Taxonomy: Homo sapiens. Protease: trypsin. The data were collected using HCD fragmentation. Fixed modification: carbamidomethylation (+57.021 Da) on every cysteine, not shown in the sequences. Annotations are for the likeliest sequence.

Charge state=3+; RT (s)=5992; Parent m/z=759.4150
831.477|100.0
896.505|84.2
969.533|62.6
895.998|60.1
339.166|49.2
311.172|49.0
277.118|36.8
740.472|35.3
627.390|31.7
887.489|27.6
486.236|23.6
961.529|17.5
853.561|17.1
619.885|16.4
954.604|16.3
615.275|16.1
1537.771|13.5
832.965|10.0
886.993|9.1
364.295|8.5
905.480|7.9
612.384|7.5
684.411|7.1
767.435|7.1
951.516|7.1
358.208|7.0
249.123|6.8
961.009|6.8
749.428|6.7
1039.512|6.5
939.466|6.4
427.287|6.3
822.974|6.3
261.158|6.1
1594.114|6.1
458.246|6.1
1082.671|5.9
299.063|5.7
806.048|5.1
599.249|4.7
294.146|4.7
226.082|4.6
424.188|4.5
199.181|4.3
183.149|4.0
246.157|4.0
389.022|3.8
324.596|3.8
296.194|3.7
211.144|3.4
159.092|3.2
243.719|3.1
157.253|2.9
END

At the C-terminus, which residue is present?
Lysine, written K.

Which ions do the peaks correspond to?
226.082	b2
249.123	internal-FE-CO
261.158	y3
277.118	internal-FE
311.172	a3
339.166	b3
358.208	y4
424.188	internal-FEF
427.287	y8++
486.236	b4
615.275	b5
619.885	y11++
627.390	y6
684.411	y12++
740.472	y7
749.428	y13-NH3++
822.974	y14-NH3++
831.477	y14++
853.561	y8
886.993	y15-H2O++
887.489	y15-NH3++
895.998	y15++
896.505	y15++ 13C
954.604	y9
961.009	y16-NH3++
969.533	y16++
1082.671	y10

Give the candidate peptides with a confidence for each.
1. [Gln->pyro-Glu]-QNIFEFFERQTLLLRPGGK (0.99)

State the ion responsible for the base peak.
The identity of the m/z 831.477 peak is y14++: the last 14 residues (FFERQTLLLRPGGK), charge 2+.

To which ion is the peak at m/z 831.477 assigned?
Identity of m/z 831.477: y14++ - the last 14 residues (FFERQTLLLRPGGK), charge 2+.

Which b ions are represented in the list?
b2, b3, b4 and b5.